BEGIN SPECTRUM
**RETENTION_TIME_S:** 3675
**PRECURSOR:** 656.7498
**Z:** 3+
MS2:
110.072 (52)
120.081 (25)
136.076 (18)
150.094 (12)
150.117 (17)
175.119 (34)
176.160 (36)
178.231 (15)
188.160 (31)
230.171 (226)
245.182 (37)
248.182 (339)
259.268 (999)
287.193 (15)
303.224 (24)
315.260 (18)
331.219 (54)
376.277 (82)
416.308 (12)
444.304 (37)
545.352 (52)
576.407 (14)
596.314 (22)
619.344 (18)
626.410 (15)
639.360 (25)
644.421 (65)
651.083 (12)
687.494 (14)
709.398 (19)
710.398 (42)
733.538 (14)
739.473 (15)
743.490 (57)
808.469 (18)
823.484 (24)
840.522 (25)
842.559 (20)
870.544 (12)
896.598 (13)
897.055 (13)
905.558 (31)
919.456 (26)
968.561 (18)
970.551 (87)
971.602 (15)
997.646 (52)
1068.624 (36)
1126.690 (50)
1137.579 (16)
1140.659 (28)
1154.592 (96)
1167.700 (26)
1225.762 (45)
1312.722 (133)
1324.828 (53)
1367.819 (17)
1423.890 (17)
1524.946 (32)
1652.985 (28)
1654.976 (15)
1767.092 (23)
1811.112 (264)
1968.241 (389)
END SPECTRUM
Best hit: (tmt)-TITVVVETYK(tmt)K(tmt)
ID confidence: confident, 99%
Next best: none found
Modifications: a TMT 6/10/11-plex tag on the N-terminus, a TMT 6/10/11-plex tag on K10 and a TMT 6/10/11-plex tag on K11
Precursor mass error: +0.0 ppm
Species: Bacillus subtilis
Precursor neutral mass: 1967.228 Da
Residues the ladder does not order: none
Assigned peaks: y(1) +K(tmt) 376.277, y(2) +K(tmt) 733.538, y(3) +Y 896.598, y(4) +T 997.646, y(5) +E 1126.690, y(6) +V 1225.762, y(7) +V 1324.828, y(8) +V 1423.890, y(9) +T 1524.946, b(1) +(tmt)-T 331.219, b(2) +I 444.304, b(3) +T 545.352, b(4) +V 644.421, b(5) +V 743.490, b(6) +V 842.559, b(7) +E 971.602, b(4)-H2O 626.410, a(1) 303.224, a(2) 416.308, precursor-NH3+++ 651.083, precursor 1968.241, Y immonium 136.076, tag ion 230.171

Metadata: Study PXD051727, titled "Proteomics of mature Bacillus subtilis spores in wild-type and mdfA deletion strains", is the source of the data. The sample originates from Bacillus subtilis PY79. Experimental condition: strain: PY79; material: mature spores; extract: high pH reversed-phase peptide fraction; fraction: 8. Digest: trypsin. MS/MS acquired on Orbitrap Fusion.